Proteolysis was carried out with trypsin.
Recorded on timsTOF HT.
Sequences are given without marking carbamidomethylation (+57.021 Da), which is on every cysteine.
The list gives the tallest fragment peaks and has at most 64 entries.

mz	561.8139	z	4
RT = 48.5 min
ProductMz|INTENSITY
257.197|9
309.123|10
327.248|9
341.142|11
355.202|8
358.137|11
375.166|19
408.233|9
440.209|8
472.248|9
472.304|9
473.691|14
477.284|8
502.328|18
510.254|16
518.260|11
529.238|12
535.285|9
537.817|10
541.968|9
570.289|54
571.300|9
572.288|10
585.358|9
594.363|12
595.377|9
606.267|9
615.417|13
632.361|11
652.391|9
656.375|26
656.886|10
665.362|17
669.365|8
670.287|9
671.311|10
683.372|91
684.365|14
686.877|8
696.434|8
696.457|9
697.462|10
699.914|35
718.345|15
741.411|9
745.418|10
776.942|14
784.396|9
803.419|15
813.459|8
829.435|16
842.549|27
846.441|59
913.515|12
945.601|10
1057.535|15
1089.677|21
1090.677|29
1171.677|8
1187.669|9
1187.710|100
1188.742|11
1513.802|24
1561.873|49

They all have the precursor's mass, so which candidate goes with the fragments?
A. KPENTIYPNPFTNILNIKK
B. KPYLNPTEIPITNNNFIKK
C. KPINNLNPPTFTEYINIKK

Which one? A, KPENTIYPNPFTNILNIKK.

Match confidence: secure, 99%
Annotated peaks:
257.197,y2-H2O
355.202,b3
375.166,internal YPN
472.248,b8^2
472.304,y8^2
502.328,y4
570.289,b5
585.358,y10-H2O^2
594.363,y10^2
615.417,y5
665.362,b6-H2O
683.372,b6
699.914,y12^2
718.345,internal PENTIY
842.549,y7
846.441,b7
1057.535,b9
1090.677,y9
1187.710,y10
1561.873,y13